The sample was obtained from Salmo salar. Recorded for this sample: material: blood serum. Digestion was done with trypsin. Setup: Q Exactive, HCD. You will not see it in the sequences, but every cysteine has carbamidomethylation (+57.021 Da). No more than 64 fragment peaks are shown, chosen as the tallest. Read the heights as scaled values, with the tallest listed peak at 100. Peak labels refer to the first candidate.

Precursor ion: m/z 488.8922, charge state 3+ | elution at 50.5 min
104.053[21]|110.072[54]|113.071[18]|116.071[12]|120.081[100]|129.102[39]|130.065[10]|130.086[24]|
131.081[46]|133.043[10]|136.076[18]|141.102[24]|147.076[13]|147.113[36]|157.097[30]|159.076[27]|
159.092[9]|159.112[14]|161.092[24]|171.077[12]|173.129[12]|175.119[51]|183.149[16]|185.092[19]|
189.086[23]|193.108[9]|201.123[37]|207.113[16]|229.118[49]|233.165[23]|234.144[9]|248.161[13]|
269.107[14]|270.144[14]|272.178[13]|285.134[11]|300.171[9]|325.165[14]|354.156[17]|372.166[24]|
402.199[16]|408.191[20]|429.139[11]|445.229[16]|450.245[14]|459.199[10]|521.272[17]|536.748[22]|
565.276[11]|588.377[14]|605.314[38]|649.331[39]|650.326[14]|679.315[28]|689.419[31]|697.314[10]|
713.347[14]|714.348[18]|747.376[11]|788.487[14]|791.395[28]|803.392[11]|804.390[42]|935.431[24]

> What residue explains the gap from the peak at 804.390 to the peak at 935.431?
The difference is 131.041, which corresponds to methionine (M), residue mass 131.040.

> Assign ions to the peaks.
imm. M	104.05
imm. H	110.07
y2-NH3(2+)	116.07
imm. F	120.08
y1-H2O	129.10
y1-NH3	130.09
a2	131.08
imm. C(cam)	133.04
y1	147.11
b2	159.08
y2	248.16
SFH-H2O internal	354.16
SFH internal	372.17
y3	408.19
SSFH internal	459.20
y4	521.27
y9(2+)	536.75
y12(2+)	697.31
y6	747.38
y7	804.39
y8	935.43

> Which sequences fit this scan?
- ASSFHMGPELCTK, probability 99%

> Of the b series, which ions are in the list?
b2.

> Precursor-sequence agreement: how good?
The theoretical m/z is 488.8919, which gives an error of +0.7 ppm.